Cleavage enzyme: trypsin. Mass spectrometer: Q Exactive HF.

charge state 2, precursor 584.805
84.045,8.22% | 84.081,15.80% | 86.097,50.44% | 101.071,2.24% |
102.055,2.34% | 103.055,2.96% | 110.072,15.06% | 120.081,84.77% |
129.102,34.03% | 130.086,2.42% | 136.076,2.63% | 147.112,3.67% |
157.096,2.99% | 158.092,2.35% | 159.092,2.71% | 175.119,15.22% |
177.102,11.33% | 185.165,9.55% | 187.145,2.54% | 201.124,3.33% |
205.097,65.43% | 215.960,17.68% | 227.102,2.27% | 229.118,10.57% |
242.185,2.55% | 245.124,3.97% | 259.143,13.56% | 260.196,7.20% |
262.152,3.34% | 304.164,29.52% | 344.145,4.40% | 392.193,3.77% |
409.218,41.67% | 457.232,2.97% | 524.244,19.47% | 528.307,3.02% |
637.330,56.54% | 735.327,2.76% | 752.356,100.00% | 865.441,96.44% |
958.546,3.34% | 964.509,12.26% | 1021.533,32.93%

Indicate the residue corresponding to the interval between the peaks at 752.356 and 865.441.
It works out to 113.085, which fits leucine or isoleucine (L/I) (residue mass 113.084).

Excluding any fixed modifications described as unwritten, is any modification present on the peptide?
No, there is none to report.

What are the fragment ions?
175.119 → y1
262.152 → y2
409.218 → y3
524.244 → y4
637.330 → y5
752.356 → y6
865.441 → y7
964.509 → y8
1021.533 → y9
205.097 → b2
304.164 → b3
158.092 → y1-NH3
245.124 → y2-NH3
392.193 → y3-NH3
735.327 → y6-NH3
177.102 → a2
129.102 → internal GV-CO
157.096 → internal GV
201.124 → internal LD-CO
229.118 → internal LD
344.145 → internal DLD
457.232 → internal LDLD
86.097 → L/I immonium
120.081 → F immonium

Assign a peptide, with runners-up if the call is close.
1) FGVLDLDFSR (confidence 0.99)

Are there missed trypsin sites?
No missed sites.

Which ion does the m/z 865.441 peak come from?
It is y7 at m/z 865.441: the last 7 residues (LDLDFSR), charge 1+.